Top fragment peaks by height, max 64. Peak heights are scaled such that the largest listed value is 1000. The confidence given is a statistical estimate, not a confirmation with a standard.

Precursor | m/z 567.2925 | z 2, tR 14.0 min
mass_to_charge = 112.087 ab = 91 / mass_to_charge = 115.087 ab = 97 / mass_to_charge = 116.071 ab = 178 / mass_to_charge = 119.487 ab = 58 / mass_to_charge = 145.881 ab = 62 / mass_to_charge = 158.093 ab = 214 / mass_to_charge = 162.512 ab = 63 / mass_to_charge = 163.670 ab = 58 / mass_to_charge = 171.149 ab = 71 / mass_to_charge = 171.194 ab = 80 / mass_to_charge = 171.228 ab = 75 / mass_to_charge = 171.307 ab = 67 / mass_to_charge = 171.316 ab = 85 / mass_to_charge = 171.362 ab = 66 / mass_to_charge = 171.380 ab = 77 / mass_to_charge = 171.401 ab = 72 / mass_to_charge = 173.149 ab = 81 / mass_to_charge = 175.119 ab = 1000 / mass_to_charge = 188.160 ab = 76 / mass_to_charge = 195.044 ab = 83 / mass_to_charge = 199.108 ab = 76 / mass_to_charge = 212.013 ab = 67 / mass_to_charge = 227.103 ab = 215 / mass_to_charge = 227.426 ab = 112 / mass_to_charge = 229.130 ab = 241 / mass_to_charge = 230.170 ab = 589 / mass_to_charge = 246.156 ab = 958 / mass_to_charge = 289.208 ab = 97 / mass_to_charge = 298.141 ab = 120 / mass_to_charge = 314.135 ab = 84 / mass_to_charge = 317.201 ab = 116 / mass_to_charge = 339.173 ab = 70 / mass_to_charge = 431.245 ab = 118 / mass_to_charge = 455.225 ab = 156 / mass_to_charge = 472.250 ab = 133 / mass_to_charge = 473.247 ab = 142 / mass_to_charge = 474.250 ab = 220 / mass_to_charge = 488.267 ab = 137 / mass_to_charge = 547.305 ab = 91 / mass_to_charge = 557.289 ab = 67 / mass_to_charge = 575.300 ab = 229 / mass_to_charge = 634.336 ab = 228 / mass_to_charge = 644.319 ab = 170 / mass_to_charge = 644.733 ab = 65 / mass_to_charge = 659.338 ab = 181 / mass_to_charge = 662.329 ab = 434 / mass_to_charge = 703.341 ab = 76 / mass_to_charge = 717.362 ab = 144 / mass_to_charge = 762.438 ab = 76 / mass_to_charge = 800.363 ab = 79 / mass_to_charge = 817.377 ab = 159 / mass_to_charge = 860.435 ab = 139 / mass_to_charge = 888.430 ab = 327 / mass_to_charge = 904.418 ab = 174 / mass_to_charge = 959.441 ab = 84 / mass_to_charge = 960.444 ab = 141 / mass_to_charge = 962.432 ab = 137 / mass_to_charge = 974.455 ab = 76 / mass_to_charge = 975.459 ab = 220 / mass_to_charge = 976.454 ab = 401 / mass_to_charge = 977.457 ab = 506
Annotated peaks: 175.119 = y1+ +R, 246.156 = y2+ +A, 472.250 = y4+ +PE, 703.341 = y7+ +GSS, 817.377 = y8+ +N, 317.201 = b1+ +[TMT6plex]-S, 431.245 = b2+ +N, 488.267 = b3+ +G, 575.300 = b4+ +S, 662.329 = b5+ +S, 888.430 = b7+ +PE, 158.093 = y1-NH3+, 229.130 = y2-NH3+, 455.225 = y4-NH3+, 800.363 = y8-NH3+, 557.289 = b4-H2O+, 644.319 = b5-H2O+, 289.208 = a1+, 547.305 = a4+, 634.336 = a5+, 860.435 = a7+, 199.108 = int(PE-CO), 227.103 = int(PE), 298.141 = int(PEA), 314.135 = int(SPE), 112.087 = R-NH3 immonium, 230.170 = intact tag
Assignment: [TMT6plex]-SNGSSPEAR (0.99)
Mods: a TMT 6/10/11-plex tag on the N-terminus; Formula: C42[13C]4H77N14[15N]O18; Theoretical neutral mass: 1132.5676 Da; Mass error: +2.5 ppm; Matched intensity: 60%; Bonds covered: 7 of 8; Protein match: Tripartite motif-containing protein 29 (TRIM29, Q14134); Location: 9-17; Species: Homo sapiens

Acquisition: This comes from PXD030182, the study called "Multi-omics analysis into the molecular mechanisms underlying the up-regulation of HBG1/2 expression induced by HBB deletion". The origin of the sample is Homo sapiens. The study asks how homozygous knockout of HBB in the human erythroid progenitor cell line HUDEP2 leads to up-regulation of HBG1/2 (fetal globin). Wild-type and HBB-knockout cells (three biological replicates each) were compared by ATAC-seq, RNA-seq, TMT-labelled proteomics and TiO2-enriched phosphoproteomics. Sample details: strain: HUDEP2; material: cells; mixed conditions: wild type and HBB knockout. The digesting enzyme was trypsin. Run on LTQ Orbitrap, fragmented with HCD.